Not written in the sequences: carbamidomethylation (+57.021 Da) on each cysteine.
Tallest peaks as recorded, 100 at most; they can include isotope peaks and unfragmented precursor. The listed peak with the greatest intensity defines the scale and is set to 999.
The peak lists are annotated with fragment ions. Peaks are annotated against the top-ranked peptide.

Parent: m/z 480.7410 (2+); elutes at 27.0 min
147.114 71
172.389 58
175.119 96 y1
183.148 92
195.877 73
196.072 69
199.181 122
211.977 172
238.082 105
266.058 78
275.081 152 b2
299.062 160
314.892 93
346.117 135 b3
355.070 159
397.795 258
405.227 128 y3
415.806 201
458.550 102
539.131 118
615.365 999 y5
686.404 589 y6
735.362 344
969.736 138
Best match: NCAPIMVR [highly likely]
Theoretical neutral mass: 959.4681 Da
Mass error: -0.7 ppm
Bonds covered: 4 of 7
From protein: L-ascorbate peroxidase 1, cytosolic (APX1, Q05431)
Organism: Arabidopsis thaliana
Residues the ladder does not order: N1-C2, P4-I5, M6-V7

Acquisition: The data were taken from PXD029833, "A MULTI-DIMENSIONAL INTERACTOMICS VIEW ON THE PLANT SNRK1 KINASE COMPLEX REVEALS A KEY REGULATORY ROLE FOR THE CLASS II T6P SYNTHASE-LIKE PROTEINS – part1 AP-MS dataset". The biological material was derived from Arabidopsis thaliana. Protease for the digest: trypsin.